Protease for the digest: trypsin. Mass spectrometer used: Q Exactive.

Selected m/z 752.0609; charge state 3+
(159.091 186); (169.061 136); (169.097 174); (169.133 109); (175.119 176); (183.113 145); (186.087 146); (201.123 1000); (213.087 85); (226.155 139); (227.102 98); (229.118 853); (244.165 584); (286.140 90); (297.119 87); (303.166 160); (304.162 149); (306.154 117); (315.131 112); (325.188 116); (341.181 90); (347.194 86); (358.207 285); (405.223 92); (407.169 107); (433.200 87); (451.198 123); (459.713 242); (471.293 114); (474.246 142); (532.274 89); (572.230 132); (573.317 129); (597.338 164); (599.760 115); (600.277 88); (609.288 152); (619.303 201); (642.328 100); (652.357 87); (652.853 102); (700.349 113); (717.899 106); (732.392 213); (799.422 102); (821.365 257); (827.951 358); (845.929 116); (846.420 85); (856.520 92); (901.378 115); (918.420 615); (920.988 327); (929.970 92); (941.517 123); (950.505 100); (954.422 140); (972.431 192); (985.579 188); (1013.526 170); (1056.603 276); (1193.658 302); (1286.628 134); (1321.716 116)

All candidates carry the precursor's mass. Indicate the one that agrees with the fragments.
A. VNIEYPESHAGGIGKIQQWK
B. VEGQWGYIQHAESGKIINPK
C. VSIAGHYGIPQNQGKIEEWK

Candidate B.

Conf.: almost certain
Fragment annotation:
imm. W	159.091
GQ internal	186.087
a2	201.123
y2-H2O	226.155
b2	229.118
y2	244.165
b3	286.140
EGQ-H2O internal	297.119
EGQ internal	315.131
INP internal	325.188
y3-NH3	341.181
y3	358.207
WGY internal	407.169
y4	471.293
y11^2+	597.338
b5	600.277
y12-H2O^2+	652.357
y12-NH3^2+	652.853
y13^2+	717.899
y15^2+	827.951
y8	856.520
y16^2+	920.988
y9	985.579
y18^2+	1013.526
y10	1056.603
y11	1193.658
y12	1321.716
Looks chimeric with: EVVEM(ox)LDKEENGELSVEER [z=3] - y1 175.119, y2 304.162, y3 433.200, y4 532.274, y5 619.303, y6 732.392